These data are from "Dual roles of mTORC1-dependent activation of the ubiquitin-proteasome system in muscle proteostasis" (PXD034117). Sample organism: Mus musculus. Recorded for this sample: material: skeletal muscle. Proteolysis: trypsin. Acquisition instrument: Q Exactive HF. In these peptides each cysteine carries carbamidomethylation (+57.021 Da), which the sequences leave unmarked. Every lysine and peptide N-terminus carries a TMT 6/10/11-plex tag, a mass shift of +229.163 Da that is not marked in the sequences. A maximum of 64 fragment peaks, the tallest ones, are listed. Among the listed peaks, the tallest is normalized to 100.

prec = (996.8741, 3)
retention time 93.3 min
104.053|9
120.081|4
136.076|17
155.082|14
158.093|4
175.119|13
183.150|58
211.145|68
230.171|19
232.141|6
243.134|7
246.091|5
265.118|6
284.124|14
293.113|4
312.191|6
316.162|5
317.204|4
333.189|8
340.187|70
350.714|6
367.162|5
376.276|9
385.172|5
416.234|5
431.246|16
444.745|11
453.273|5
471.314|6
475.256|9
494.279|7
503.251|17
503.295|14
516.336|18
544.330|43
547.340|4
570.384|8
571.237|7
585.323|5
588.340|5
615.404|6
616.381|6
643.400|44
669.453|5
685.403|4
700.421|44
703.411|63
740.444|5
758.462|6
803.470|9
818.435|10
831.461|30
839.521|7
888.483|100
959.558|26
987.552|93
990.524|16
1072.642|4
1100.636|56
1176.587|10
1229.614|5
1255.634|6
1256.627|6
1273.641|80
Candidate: SNLVGMGVIPLEYLPGETADSLGLTGR
Confidence in the match: almost certain
Other possibilities: none
Mods: only the fixed ones
Formula: C129[13C]4H219N32[15N]O42S
Calculated mass: 2987.5841 Da
Share of listed intensity explained: 90%
Bond coverage: 19 of 26
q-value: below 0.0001
Source protein: Cytoplasmic aconitate hydratase (Aco1, P28271)
Observed mass: 2987.600 Da
Residues whose order the peaks leave open: P10-L14, G16-E17, T18-A19, G23-L24
Interpreted peaks:
* 104.053 = imm M
* 136.076 = imm Y
* 155.082 = internal PG
* 158.093 = y1-NH3
* 175.119 = y1
* 183.150 = internal IP-CO
* 211.145 = internal IP
* 230.171 = cleaved tag
* 232.141 = y2
* 243.134 = internal LE
* 246.091 = internal GMG
* 265.118 = internal EY-CO
* 284.124 = internal PGE
* 293.113 = internal EY
* 316.162 = y3-NH3
* 317.204 = b1
* 333.189 = y3
* 340.187 = internal PLE
* 385.172 = internal PGET
* 431.246 = b2
* 453.273 = internal IPLE
* 503.251 = internal PLEY
* 503.295 = y5
* 516.336 = a3
* 544.330 = b3
* 571.237 = internal PGETAD
* 615.404 = a4
* 616.381 = y6
* 643.400 = b4
* 685.403 = y7-H2O
* 700.421 = b5
* 703.411 = y7
* 803.470 = a6
* 818.435 = y8
* 831.461 = b6
* 888.483 = b7
* 959.558 = a8
* 987.552 = b8
* 990.524 = y10
* 1072.642 = a9
* 1100.636 = b9
* 1176.587 = y12
* 1255.634 = y13-H2O
* 1256.627 = y13-H2O 13C
* 1273.641 = y13